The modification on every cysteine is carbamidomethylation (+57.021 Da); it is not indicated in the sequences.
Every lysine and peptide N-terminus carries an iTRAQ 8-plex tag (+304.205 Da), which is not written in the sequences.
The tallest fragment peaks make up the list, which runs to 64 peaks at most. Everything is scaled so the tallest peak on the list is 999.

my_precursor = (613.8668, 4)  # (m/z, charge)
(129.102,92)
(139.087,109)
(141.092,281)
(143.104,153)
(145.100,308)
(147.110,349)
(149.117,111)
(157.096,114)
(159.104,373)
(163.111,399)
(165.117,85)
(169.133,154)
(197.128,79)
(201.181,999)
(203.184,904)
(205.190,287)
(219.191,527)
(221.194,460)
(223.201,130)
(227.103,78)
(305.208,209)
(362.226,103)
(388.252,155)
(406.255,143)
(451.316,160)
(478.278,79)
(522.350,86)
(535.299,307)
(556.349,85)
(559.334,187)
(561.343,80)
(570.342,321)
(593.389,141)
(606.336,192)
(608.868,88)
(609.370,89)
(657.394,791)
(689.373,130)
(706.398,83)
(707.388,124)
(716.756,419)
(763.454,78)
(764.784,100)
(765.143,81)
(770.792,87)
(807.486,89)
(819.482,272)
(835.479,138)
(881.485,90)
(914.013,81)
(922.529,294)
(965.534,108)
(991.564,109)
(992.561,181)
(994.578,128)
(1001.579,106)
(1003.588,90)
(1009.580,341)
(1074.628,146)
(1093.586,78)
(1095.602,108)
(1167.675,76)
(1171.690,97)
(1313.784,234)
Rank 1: TEATKPVAARPEAAK (very strong)
Theoretical neutral mass: 2451.4577 Da | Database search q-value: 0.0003 | Protein match: Collagen alpha-3(VI) chain (A0A8C2RV80) | Location: 2937-2951 | Species: Capra hircus | Order not fixed by the main ion series: A8-R10, P11-E12
Fragment assignments: 305.21 [tag ion]; 406.26 [b1]; 451.32 [y1]; 522.35 [y2]; 535.30 [b2]; 559.33 [y8++]; 561.34 [b5-H2O++]; 570.34 [b5++]; 593.39 [y3]; 606.34 [b3]; 608.87 [y9++]; 609.37 [prec-H2O++++]; 657.39 [y10++]; 689.37 [b4-H2O]; 707.39 [b4]; 819.48 [y5]; 992.56 [b14-H2O++]; 1001.58 [b14++]; 1313.78 [y10]

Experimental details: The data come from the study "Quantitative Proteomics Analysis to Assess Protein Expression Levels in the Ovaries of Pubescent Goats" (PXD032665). Source species: Capra hircus. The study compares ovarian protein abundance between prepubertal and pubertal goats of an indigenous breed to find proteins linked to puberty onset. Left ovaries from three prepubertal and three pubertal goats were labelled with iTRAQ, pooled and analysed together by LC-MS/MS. Sample details: strain: Anhui white goat; material: ovary; itraq mix: prepubertal and pubertal ovaries. Digestion: trypsin. Analysis was carried out on Q Exactive HF.